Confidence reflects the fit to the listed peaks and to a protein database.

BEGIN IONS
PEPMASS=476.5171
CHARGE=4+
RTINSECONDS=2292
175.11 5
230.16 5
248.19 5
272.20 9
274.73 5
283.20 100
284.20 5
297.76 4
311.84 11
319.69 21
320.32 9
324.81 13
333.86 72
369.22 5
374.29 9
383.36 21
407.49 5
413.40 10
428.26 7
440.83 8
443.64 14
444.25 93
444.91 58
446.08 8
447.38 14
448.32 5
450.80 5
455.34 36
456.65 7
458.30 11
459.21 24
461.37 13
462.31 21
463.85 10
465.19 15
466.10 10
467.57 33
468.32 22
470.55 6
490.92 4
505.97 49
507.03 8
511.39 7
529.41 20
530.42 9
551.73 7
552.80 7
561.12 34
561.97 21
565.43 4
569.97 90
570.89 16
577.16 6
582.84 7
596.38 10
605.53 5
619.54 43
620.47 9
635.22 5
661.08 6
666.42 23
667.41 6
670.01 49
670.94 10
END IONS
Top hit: [+229.1629]-VVTHVQSGTAEHRPR - high, 99%
Formula: C78[13C]4H136N27[15N]O24; Error: +0.3 ppm; Explained intensity: 50%; Bond coverage: 8 of 14; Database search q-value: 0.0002; Species: Homo sapiens; Observed mass: 1902.039 Da
Peaks accounted for:
y_1	175.11
y_2	272.20
y_4^2	283.20
b_4^2	333.86
b_5^2 or y_6^2	383.36
y_11^3	413.40
b_6^2	447.38
y_12^3	459.21
y_8^2	462.31
b_7^2	490.92
y_9^2	505.97
b_3-H2O	511.39
b_3	529.41
b_3 13C	530.42
y_4	565.43
y_10^2 or b_9^2	569.97
b_10-H2O^2	596.38
b_10^2	605.53
y_11^2	619.54
b_4	666.42
b_4 13C	667.41
b_11^2	670.01

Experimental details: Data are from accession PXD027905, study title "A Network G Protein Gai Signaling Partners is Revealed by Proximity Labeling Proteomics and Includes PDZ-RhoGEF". The sample was prepared from Homo sapiens. Digestion protease: trypsin. Tandem mass spectra were obtained on Orbitrap Fusion by means of CID fragmentation. Fragment m/z values are accurate only to about 0.5.